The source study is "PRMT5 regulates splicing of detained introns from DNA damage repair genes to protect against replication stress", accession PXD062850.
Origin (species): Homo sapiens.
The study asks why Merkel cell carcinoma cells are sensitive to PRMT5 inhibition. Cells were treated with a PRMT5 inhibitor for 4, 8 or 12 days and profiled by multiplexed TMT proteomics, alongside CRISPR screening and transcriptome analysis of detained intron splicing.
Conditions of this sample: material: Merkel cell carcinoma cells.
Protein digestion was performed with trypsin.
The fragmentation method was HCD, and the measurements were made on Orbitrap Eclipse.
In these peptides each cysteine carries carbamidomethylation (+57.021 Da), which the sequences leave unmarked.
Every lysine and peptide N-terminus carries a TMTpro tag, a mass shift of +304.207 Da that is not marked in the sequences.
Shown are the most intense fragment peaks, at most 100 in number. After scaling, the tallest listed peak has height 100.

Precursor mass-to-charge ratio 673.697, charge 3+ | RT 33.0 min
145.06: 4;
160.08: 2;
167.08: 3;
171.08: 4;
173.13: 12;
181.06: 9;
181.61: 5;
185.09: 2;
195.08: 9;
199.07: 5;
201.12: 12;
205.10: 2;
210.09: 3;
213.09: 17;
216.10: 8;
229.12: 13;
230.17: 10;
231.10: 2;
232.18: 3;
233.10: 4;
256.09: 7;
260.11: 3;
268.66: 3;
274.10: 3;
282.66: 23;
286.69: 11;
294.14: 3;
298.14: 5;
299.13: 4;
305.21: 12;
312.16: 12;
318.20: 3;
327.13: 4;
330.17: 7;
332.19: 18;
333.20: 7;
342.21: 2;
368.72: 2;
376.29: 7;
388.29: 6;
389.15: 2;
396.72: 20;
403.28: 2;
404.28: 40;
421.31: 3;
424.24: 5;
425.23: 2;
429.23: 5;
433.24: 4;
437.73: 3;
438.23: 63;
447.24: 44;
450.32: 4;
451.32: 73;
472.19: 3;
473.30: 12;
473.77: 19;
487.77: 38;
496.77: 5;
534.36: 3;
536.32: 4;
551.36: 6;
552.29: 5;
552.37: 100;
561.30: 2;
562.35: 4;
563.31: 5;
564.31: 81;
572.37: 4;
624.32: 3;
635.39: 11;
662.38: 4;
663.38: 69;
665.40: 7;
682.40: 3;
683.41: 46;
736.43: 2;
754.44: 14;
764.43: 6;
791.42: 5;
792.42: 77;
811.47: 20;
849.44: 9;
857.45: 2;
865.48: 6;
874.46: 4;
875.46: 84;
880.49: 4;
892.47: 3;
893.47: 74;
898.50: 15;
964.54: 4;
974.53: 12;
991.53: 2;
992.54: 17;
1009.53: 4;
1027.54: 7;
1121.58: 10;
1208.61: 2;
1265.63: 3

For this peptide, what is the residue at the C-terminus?
That is lysine (K).

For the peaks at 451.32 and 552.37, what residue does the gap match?
Gap 101.05: threonine (T), residue mass 101.05.

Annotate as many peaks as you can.
* 451.32 = y1 +K
* 552.37 = y2 +T
* 683.41 = y3 +M
* 342.21 = y3²⁺
* 754.44 = y4 +A
* 811.47 = y5 +G
* 898.50 = y6 +S
* 1027.54 = y7 +E
* 404.28 = b1 +V
* 564.31 = b2 +C
* 663.38 = b3 +V
* 792.42 = b4 +E
* 893.47 = b5 +T
* 992.54 = b6 +V
* 1121.58 = b7 +E
* 1208.61 = b8 +S
* 1265.63 = b9 +G
* 534.36 = y2-H2O
* 665.40 = y3-H2O
* 333.20 = y3-H2O²⁺
* 736.43 = y4-H2O
* 368.72 = y4-H2O²⁺
* 880.49 = y6-H2O
* 1009.53 = y7-H2O
* 875.46 = b5-H2O
* 974.53 = b6-H2O
* 376.29 = a1
* 536.32 = a2
* 635.39 = a3
* 764.43 = a4
* 865.48 = a5
* 964.54 = a6
* 145.06 = int(SG)
* 173.13 = int(TV-CO)
* 201.12 = int(TV)
* 205.10 = int(MT-CO)
* 213.09 = int(ET-H2O)
* 216.10 = int(SGA)
* 229.12 = int(VE)
* 231.10 = int(ET)
* 233.10 = int(MT)
* 256.09 = int(ESG-H2O)
* 260.11 = int(CV)
* 274.10 = int(ESG)
* 312.16 = int(VET-H2O)
* 330.17 = int(VET)
* 389.15 = int(CVE)
* 305.21 = tag ion

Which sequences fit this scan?
  VCVETVESGAMTK, 99%

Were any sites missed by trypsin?
No missed cleavages.

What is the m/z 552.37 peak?
The ion at m/z 552.37 is y2, corresponding to the last 2 residues (TK), charge 1+.